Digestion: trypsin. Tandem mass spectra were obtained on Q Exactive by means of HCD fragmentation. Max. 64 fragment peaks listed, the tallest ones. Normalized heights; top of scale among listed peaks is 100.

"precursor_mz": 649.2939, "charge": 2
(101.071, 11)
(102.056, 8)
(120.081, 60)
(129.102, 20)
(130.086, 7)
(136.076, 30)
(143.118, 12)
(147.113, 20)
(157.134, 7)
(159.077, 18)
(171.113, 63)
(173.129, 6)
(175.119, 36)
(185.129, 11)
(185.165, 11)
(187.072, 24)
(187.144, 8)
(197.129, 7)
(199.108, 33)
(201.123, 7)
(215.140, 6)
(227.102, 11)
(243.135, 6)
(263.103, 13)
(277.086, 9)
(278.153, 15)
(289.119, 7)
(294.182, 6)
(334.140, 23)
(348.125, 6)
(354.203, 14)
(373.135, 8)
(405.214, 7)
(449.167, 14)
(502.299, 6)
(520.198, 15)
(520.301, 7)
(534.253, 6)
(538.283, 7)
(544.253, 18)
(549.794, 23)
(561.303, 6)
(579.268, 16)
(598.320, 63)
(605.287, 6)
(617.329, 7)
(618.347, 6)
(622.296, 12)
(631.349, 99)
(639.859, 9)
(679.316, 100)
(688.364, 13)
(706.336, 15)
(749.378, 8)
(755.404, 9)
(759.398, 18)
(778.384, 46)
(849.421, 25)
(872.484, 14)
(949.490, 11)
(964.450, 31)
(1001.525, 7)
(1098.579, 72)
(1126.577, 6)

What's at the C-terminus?
Arginine (R)

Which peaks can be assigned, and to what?
102.056 -> Imm-E | 120.081 -> Imm-F | 159.077 -> a2 | 175.119 -> y1 | 187.072 -> b2 | 334.140 -> b3 | 449.167 -> b4 | 520.198 -> b5 | 622.296 -> y5 | 679.316 -> y6 | 778.384 -> y7 | 849.421 -> y8 | 964.450 -> y9

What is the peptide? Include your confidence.
1) DAFDAVGGFNER - high, 99%
Probable co-eluting peptide: TPPELAADIVDR/2 at m/z 648.84, with 199.108 -> b2 | 502.299 -> y4 | 617.329 -> y5 | 688.364 -> y6 | 759.398 -> y7 | 872.484 -> y8 | 1001.525 -> y9 | 1098.579 -> y10